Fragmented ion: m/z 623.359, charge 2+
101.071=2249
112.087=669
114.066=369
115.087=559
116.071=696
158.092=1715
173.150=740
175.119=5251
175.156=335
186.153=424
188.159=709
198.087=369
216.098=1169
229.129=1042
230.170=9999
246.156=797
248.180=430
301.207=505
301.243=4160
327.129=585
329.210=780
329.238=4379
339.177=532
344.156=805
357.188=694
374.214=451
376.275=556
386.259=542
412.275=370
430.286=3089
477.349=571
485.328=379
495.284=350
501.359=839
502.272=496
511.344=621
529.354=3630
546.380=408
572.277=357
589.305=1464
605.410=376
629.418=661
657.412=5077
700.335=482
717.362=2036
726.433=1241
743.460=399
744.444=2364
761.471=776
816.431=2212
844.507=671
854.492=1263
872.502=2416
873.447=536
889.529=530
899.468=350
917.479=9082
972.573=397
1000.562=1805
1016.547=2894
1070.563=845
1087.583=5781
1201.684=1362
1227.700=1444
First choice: [TMT6plex]-VTVQSQQAR
Confidence in the match: 99%
Also possible: none close
Modifications: a TMT 6/10/11-plex tag on the N-terminus
Elemental formula: C49[13C]4H93N16[15N]O17
Monoisotopic mass: 1244.7040 Da
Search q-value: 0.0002
Measured neutral mass: 1244.703 Da
Residues the ladder does not order: none
Ions assigned: 175.12 y1 +R; 246.16 y2 +A; 374.21 y3 +Q; 502.27 y4 +Q; 589.31 y5 +S; 717.36 y6 +Q; 816.43 y7 +V; 917.48 y8 +T; 329.24 b1 +[TMT6plex]-V; 430.29 b2 +T; 529.35 b3 +V; 657.41 b4 +Q; 744.44 b5 +S; 872.50 b6 +Q; 1000.56 b7 +Q; 158.09 y1-NH3; 229.13 y2-NH3; 357.19 y3-NH3; 572.28 y5-NH3; 700.34 y6-NH3; 899.47 y8-H2O; 412.28 b2-H2O; 511.34 b3-H2O; 726.43 b5-H2O; 854.49 b6-H2O; 301.24 a1; 501.36 a3; 629.42 a4; 844.51 a6; 972.57 a7; 198.09 internal QS-H2O; 216.10 internal QS; 344.16 internal QSQ; 101.07 imm(Q); 112.09 imm(R-NH3); 230.17 cleaved tag

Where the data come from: The sample comes from Staphylococcus aureus. The sample: tmt mix: ticagrelor doses and temperatures (2D thermal proteome profiling). Protease for the digest: trypsin. Source instrument: Q Exactive.